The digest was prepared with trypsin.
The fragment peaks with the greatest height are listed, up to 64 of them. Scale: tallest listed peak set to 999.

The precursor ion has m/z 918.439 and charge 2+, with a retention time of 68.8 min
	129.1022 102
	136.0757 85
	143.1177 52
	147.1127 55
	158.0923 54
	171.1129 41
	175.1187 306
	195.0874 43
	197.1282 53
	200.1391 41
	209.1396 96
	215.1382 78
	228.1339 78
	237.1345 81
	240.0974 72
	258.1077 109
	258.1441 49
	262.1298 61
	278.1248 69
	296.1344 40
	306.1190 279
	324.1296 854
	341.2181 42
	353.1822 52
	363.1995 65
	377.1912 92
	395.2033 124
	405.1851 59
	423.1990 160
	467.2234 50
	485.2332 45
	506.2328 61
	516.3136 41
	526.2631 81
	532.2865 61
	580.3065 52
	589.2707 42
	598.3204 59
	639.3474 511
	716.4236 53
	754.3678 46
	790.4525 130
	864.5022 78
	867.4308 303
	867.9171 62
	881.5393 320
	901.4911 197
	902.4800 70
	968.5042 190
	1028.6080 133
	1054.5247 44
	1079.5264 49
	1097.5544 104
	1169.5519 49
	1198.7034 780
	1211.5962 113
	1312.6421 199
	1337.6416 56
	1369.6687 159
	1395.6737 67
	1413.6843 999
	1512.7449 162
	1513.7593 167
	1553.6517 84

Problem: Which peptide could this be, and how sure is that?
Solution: EGHVTTNETLDLYSTR, 99%

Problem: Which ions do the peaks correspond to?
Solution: 1413.6843 [y12], 324.1296 [b3], 639.3474 [y5], 175.1187 [y1], 306.1190 [b3-H2O], 1312.6421 [y11], 968.5042 [y8], 1513.7593 [y13 isotope], 1512.7449 [y13], 423.1990 [b4], 395.2033 [a4], 1211.5962 [y10], 1097.5544 [y9], 209.1396 [HV-CO internal], 136.0757 [immonium Y], 526.2631 [y4], 237.1345 [HV internal], 215.1382 [TL internal], 1395.6737 [y12-H2O], 363.1995 [y3], 506.2328 [b5-H2O], 405.1851 [b4-H2O], 158.0923 [y1-NH3], 197.1282 [TL-H2O internal], 1079.5264 [y9-H2O], 754.3678 [y6], 195.0874 [GH internal], 296.1344 [a3]